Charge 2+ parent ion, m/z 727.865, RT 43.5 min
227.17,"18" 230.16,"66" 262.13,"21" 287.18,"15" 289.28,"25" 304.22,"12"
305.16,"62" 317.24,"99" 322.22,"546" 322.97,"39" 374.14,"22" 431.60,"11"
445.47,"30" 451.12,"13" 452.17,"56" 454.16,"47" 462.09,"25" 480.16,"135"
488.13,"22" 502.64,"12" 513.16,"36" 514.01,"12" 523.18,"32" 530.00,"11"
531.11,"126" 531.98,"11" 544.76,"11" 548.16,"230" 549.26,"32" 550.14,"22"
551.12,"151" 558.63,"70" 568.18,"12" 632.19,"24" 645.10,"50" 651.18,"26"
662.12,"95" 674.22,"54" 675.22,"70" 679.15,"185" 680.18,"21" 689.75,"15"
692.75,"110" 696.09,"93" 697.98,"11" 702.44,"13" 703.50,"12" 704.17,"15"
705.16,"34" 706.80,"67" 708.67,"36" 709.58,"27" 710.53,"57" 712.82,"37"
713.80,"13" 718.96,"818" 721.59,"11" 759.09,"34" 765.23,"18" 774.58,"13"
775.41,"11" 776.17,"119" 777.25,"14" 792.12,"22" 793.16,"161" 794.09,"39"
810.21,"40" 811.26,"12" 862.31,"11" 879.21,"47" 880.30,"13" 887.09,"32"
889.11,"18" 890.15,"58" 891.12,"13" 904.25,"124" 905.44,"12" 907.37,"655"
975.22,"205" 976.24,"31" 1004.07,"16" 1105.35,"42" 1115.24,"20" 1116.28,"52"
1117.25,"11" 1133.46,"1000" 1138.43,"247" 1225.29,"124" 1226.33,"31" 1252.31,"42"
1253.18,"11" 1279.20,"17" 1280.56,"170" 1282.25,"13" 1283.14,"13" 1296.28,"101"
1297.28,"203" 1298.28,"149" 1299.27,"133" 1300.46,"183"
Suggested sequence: [TMT6plex]-SYAQNNPEFR
Conf.: very high
Molecular formula: C61[13C]4H96N17[15N]O20; Theoretical neutral mass: 1453.7153 Da; Explained intensity: 69%; Bond coverage: 8 of 9; Organism: Mus musculus; Observed mass: 1453.715 Da; Order taken from the database: P7-E8
Annotated peaks: 289.28: a1, 305.16: y2-NH3, 317.24: b1, 322.22: y2, 452.17: a2, 462.09: b2-H2O, 480.16: b2, 488.13: y8++, 523.18: a3, 531.11: y4-NH3, 531.98: y4-NH3 13C, 548.16: y4, 549.26: y4 13C, 551.12: b3, 645.10: y5-NH3, 651.18: a4, 662.12: y5 or b4-NH3, 679.15: b4, 680.18: b4 13C, 718.96: precursor-H2O++, 776.17: y6, 777.25: y6 13C, 793.16: b5, 794.09: b5 13C, 890.15: b6-NH3, 891.12: b6-NH3 13C, 904.25: y7, 905.44: y7 13C, 907.37: b6, 975.22: y8, 976.24: y8 13C, 1116.28: b8-NH3, 1117.25: b8-NH3 13C, 1133.46: b8, 1138.43: y9, 1280.56: b9

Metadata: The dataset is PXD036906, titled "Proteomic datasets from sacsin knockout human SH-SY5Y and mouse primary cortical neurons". Sample species: Mus musculus. The proteins had been digested by trypsin. The peptide ions were fragmented by CID. Fragment tolerance: 0.5 m/z.